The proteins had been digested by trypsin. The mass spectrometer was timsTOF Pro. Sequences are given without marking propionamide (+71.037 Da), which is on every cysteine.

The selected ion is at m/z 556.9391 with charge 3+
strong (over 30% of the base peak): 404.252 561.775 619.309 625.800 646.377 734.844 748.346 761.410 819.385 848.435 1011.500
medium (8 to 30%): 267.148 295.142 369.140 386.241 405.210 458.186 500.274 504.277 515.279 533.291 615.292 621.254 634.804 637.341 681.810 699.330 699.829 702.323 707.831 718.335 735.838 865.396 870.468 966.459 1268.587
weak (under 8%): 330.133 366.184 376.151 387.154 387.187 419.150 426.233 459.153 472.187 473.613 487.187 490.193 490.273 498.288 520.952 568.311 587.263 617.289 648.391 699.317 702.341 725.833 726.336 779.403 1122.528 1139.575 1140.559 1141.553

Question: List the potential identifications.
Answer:
  SIAEEQYSDLEKEK, 99%

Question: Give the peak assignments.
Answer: 267.148 y4++ | 369.140 internal EEQ-H2O | 386.241 y3-H2O | 387.154 internal EEQ | 387.187 internal EKE | 404.252 y3 | 458.186 internal AEEQ | 500.274 internal LEKE | 515.279 y4-H2O | 533.291 y4 | 561.775 y9-NH3++ | 625.800 y10-H2O++ | 634.804 y10++ | 646.377 y5 | 699.330 y11++ | 699.829 y11++ isotope | 725.833 y12-H2O++ | 726.336 y12-NH3++ | 734.844 y12++ | 761.410 y6 | 848.435 y7 | 1011.500 y8 | 1122.528 y9-NH3 | 1139.575 y9 | 1268.587 y10

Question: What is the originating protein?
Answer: Rho-associated protein kinase 2 (ROCK2, O75116), residues 930 to 943.

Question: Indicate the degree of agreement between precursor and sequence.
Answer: The m/z should be 556.9369 in theory, so the error is +3.9 ppm.

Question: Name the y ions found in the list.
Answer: y3, y4, y5, y6, y7, y8, y9, y10, y11 and y12.

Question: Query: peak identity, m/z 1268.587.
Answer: The peak at m/z 1268.587 belongs to y10, i.e. the last 10 residues (EQYSDLEKEK), charge 1+.